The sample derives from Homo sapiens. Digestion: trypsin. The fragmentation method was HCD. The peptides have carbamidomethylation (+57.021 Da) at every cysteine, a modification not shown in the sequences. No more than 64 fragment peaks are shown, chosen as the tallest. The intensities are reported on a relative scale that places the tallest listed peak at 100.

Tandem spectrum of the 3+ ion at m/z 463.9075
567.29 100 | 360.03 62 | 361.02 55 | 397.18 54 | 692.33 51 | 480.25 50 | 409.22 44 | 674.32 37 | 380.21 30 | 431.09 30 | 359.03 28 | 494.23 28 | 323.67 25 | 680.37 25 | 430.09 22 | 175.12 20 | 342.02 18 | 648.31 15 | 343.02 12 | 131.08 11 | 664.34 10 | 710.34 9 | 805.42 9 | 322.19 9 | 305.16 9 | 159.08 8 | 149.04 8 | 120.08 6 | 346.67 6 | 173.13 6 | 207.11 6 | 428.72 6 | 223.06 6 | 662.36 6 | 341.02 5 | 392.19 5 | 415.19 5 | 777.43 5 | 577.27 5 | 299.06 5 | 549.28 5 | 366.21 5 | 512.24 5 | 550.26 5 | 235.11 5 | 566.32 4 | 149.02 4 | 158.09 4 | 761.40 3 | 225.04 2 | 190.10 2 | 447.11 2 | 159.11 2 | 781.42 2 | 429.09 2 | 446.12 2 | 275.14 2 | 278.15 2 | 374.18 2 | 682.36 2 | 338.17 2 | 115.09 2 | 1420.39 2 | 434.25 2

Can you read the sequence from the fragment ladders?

For the precursor at m/z 463.9075 in charge state 3+, the neutral mass is 1388.701 Da.

y series read C-terminus first; origin at water plus a proton (19.018):
y1 175.12: +156.10 = R
y2 322.19: +147.07 = F
y3 409.22: +87.03 = S
y4 480.25: +71.03 = A
y5 567.29: +87.04 = S
y6 680.37: +113.08 = L/I
y7 781.42: +101.05 = T
Taking the last y ion from MH+ leaves 608.29 = unidentified residues

b fragments, read from the N-terminus, starting with one proton (1.007):
b? 415.19: +414.18 = unidentified residues
b? 512.24: +97.05 = P
b? 710.34: +198.10 = a gap that may be P + T (this step gives no order)

Given the precursor mass, the b ion at 512.24 and the y ion at 781.42 break bonds that are 97.06 apart: P

Reading, N- to C-terminus: <414.18>PPTLSASFR (unresolved stretches are given as masses). L = Leu or Ile.

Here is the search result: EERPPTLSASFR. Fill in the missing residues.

- EER: calculated 414.186, observed 414.18
Its calculated mass is 1388.705 Da, and the precursor gives 1388.701.

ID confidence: 0.99
Fragment assignments:
567.29 → y5
397.18 → b3-H2O
692.33 → b6-H2O
480.25 → y4
409.22 → y3
494.23 → b4-H2O
680.37 → y6
175.12 → y1
131.08 → internal SA-CO
710.34 → b6
805.42 → b7-H2O
322.19 → y2
305.16 → y2-NH3
159.08 → internal SA
120.08 → immonium F
346.67 → b6-H2O++
207.11 → internal SF-CO
662.36 → y6-H2O
392.19 → y3-NH3
415.19 → b3
549.28 → y5-H2O
512.24 → b4
550.26 → y5-NH3
235.11 → internal SF
566.32 → y10++
158.09 → y1-NH3
781.42 → y7
275.14 → y5-H2O++